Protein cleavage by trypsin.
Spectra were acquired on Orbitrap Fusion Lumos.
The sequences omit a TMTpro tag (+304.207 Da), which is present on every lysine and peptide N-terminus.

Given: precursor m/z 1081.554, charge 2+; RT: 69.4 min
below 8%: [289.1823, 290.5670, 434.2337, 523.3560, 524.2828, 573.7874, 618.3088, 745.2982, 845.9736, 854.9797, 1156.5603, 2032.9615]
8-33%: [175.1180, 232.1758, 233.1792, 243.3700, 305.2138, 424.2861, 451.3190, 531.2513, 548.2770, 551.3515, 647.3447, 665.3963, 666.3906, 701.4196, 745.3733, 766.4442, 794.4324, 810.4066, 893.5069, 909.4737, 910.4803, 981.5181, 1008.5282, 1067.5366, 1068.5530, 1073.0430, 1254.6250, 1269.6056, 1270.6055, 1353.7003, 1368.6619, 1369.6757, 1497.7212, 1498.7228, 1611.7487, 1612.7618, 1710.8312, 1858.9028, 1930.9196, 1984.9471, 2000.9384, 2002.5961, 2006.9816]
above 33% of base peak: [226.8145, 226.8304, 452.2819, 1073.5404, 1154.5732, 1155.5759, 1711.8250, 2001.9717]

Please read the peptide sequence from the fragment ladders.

The neutral mass of the precursor (m/z 1081.554, 2+) is 2161.093 Da.

From the C-terminus, the y series, with water plus one proton (19.018) as its origin:
y1 175.1180: +156.1002 = R
y? 434.2337: +259.1157 = maybe C + R, or M + Q; order not shown
y? 548.2770: +114.0433 = N
y? 647.3447: +99.0677 = V
y? 810.4066: +163.0619 = Y
y? 909.4737: +99.0671 = V
y? 1067.5366: +158.0629 = maybe A + S, or G + T; order not shown
y? 1154.5732: +87.0366 = S
y? 1269.6056: +115.0324 = D
y? 1368.6619: +99.0563 = V
y? 1497.7212: +129.0593 = E
y? 1611.7487: +114.0275 = N
y? 1710.8312: +99.0825 = V
From the end of the y ladder to the whole peptide (MH+): 451.27 = F with the terminal +304.21

Series: b; read from: N-terminus; start: a proton (1.007):
b1 452.2819: +451.2746 = F with the terminal +304.21
b2 551.3515: +99.0696 = V
b3 665.3963: +114.0448 = N
b4 794.4324: +129.0361 = E
b5 893.5069: +99.0745 = V
b6 1008.5282: +115.0213 = D

What the steps support is FVNEVDS[158.0629]VYVN[259.1157]R; they leave the rest open.

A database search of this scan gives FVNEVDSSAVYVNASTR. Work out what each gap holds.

158.0629: SA, 158.069 by calculation
259.1157: AST, 259.117 by calculation
Total: 2161.098 Da calculated, 2161.093 Da from the precursor.

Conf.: 99%
Marked peaks: 452.2819 [b1] | 1155.5759 [y11 isotope] | 1154.5732 [y11] | 1073.5404 [precursor-NH3++ isotope] | 1711.8250 [b13-NH3] | 1612.7618 [y15 isotope] | 794.4324 [b4] | 551.3515 [b2] | 665.3963 [b3] | 1073.0430 [precursor-NH3++] | 1008.5282 [b6] | 305.2138 [tag ion] | 424.2861 [a1] | 810.4066 [y7] | 893.5069 [b5] | 1611.7487 [y15] | 1270.6055 [y12 isotope] | 1498.7228 [b11-NH3] | 1269.6056 [y12] | 175.1180 [y1] | 548.2770 [y5] | 647.3447 [y6] | 1497.7212 [y14] | 1710.8312 [y16] | 1368.6619 [y13] | 531.2513 [y5-NH3] | 910.4803 [y8 isotope] | 1067.5366 [y10] | 909.4737 [y8] | 766.4442 [a4] | 434.2337 [y4] | 523.3560 [a2]